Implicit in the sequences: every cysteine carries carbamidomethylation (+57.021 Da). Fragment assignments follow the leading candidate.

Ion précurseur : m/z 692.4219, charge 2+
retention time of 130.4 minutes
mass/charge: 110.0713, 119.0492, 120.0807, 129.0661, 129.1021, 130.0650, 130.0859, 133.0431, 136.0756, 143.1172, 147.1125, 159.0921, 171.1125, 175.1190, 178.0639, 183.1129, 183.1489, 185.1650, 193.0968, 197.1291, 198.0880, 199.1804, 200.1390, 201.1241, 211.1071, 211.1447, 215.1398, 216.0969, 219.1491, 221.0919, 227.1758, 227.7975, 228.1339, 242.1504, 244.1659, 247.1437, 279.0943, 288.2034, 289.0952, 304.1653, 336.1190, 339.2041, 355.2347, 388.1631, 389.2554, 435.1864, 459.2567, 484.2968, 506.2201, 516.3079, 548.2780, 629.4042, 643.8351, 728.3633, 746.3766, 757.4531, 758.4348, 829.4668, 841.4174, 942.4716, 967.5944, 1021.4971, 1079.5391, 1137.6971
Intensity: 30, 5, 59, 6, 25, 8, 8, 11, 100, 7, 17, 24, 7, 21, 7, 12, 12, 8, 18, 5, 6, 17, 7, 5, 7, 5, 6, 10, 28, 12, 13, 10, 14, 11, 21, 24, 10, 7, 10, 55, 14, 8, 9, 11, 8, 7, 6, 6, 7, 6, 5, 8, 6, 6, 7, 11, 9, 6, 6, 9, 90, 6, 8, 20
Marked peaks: 120.0807 = immonium F | 175.1190 = y_1 | 219.1491 = a_2 | 247.1437 = b_2 | 304.1653 = b_3 | 339.2041 = int PLQ | 355.2347 = int LQL | 484.2968 = y_8++ | 516.3079 = y_4 | 629.4042 = y_5 | 757.4531 = y_6 | 967.5944 = y_8 | 1137.6971 = y_10
Best hit: VFGLPLQLLVER
Assignment confidence: near certain
Modifications: none
Elemental formula: C66H110N16O16
Calculated mass: 1382.8286 Da
Precursor error: +0.5 ppm
Intensity explained: 37%
Cleavages seen: 7 of 11
Source protein: Rho GTPase-activating protein SYDE1 (Syde1, Q9DBZ9)
Observed mass: 1382.829 Da
Stretches of unproven order: V1-F2, P5-L6, L9-E11

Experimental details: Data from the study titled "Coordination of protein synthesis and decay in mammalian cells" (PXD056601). Sampled organism(s): Mus musculus. enzyme=trypsin. Recorded with HCD fragmentation (instrument: Orbitrap Exploris 480).